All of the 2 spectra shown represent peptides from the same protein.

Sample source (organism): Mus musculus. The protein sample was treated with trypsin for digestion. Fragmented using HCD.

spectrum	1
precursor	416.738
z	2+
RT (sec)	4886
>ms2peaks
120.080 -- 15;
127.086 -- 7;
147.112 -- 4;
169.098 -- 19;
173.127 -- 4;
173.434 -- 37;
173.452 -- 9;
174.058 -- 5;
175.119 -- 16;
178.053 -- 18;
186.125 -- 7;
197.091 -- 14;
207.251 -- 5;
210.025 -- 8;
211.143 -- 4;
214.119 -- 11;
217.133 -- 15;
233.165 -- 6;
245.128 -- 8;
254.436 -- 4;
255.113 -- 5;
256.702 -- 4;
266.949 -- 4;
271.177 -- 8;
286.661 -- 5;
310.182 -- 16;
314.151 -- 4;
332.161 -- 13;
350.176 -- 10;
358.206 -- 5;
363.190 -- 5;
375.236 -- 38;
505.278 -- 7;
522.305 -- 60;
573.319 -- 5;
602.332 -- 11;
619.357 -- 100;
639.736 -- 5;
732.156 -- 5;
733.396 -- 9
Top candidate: VNPFSLR (secure, 99%)
Annotated peaks: 120.080 (imm F); 175.119 (y1); 186.125 (a2); 197.091 (b2-NH3); 214.119 (b2); 217.133 (internal-PF-CO); 245.128 (internal-PF); 271.177 (y2-NH3); 310.182 (y5^2); 314.151 (internal-PFS-H2O); 332.161 (internal-PFS); 358.206 (y3-NH3); 375.236 (y3); 505.278 (y4-NH3); 522.305 (y4); 602.332 (y5-NH3); 619.357 (y5); 733.396 (y6)

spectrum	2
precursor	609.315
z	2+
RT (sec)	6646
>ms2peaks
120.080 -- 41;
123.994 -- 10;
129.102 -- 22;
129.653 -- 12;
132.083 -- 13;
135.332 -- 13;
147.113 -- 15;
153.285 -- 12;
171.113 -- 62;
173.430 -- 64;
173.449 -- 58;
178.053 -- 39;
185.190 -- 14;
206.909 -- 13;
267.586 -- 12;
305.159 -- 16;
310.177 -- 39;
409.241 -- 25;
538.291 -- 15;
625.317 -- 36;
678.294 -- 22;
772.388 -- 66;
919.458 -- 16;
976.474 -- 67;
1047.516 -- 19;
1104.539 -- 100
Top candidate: IGAGFFSEVYK (secure, 99%)
Annotated peaks: 120.080 (imm F); 129.102 (y1-H2O); 147.113 (y1); 171.113 (b2); 310.177 (y2); 409.241 (y3); 538.291 (y4); 625.317 (y5); 772.388 (y6); 919.458 (y7); 976.474 (y8); 1047.516 (y9); 1104.539 (y10)

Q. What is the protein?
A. Dual specificity testis-specific protein kinase 1 (Tesk1, O70146).

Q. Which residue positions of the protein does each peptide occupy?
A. IGAGFFSEVYK (58-68), VNPFSLR (378-384).

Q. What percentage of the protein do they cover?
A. They account for 18 of the protein's 627 residues (3%).